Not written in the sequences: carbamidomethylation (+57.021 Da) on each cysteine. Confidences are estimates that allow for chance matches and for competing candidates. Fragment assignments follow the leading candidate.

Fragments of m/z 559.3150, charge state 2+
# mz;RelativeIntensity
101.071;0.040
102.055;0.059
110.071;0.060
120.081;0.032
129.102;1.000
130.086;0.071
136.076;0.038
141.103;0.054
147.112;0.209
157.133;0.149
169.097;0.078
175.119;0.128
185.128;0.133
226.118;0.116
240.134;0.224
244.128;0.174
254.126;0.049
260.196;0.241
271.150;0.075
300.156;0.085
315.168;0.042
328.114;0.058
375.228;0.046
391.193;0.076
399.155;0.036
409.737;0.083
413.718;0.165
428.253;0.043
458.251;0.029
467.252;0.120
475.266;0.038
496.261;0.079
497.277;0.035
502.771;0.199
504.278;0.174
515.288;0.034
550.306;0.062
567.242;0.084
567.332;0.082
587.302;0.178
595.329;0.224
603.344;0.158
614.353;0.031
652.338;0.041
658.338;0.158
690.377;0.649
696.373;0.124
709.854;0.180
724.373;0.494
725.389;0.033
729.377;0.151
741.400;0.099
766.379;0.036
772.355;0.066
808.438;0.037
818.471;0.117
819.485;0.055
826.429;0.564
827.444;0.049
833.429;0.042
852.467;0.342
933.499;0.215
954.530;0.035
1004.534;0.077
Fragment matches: y6 690.377, y8 933.499, y9 2+ 502.771, y4 504.278, y5 603.344, a2 157.133, b2 185.128, y1 175.119, y8 2+ 467.252, y7 818.471, b3 300.156, y7 2+ 409.737, y9 1004.534, y3 391.193, p-H2O 2+ 550.306, imm. E 102.055, b4 428.253, int(ADK) 315.168, b6 614.353, y8-H2O 2+ 458.251
Ranked matches:
#1 LADKSVLSER 99%
Mass error: +1.4 ppm; Matched intensity: 30%; Cleavages seen: 8 of 9; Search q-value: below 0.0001; Neutral mass: 1116.615 Da; Residues the ladder does not order: S8-E9
Probable co-eluting peptide: NRPAGVEKPAAPDDLK, 3+, precursor 559.97. Ions: y1 147.112, y2 260.196, b2 271.150, b5 496.261, y5 587.302, b6 595.329, y6 658.338, b7 724.373, y7 729.377, y8 826.429, b8 852.467, y9 954.530

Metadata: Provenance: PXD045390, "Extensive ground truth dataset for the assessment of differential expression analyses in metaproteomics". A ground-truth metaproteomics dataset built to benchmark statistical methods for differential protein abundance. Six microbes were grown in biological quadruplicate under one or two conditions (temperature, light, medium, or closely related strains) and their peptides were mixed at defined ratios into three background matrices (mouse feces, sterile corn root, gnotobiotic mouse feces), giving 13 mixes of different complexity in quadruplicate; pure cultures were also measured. Digestion was done with trypsin. Acquisition: HCD on Orbitrap Exploris 480.